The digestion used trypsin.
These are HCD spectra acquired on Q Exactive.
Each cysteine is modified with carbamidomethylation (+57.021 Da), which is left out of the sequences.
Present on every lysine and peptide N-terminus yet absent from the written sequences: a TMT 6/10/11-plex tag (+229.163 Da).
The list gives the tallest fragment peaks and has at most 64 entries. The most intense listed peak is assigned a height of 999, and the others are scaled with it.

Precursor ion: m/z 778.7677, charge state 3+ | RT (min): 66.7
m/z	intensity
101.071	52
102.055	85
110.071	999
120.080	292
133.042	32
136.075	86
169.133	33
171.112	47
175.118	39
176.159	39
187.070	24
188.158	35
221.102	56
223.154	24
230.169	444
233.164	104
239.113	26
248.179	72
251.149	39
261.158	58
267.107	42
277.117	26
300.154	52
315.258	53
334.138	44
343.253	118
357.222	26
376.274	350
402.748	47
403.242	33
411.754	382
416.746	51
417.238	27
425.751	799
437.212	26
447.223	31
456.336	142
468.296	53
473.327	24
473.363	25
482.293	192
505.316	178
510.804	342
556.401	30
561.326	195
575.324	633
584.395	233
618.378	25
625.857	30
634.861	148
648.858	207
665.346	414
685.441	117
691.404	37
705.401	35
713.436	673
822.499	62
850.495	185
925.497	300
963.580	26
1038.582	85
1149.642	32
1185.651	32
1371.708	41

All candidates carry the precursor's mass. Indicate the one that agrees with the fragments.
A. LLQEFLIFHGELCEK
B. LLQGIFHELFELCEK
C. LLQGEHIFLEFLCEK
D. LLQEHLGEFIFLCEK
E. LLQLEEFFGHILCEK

Pick D, LLQEHLGEFIFLCEK. Series b and y, matched ions: 7 for A, 6 for B, 9 for C, 20 for D and 6 for E.

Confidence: near certain
Fragment matches: 110.071 Imm-H; 425.751 b5 2+; 713.436 b4; 575.324 b8 2+; 230.169 cleaved tag; 665.346 y3; 376.274 y1; 510.804 b7 2+; 925.497 y5; 120.080 Imm-F; 584.395 b3; 648.858 b9 2+; 482.293 b6 2+; 850.495 b5; 505.316 y2; 456.336 b2; 343.253 b1; 685.441 a4; 233.164 FI-CO internal; 1038.582 y6; 102.055 Imm-E; 822.499 a5; 261.158 FI internal; 315.258 a1; 101.071 Imm-Q; 300.154 LGE internal; 416.746 b5-H2O 2+; 171.112 LG internal; 334.138 GEF internal; 267.107 EH internal; 1371.708 y9; 251.149 HL internal; 705.401 b10 2+; 133.042 Imm-C(cam); 1149.642 b8; 1185.651 y7; 447.223 LGEF internal; 556.401 a3; 417.238 b5-NH3 2+; 437.212 EHLG internal; 963.580 b6; 277.117 EF internal; 239.113 EH-CO internal; 223.154 HL-CO internal; 187.070 GE internal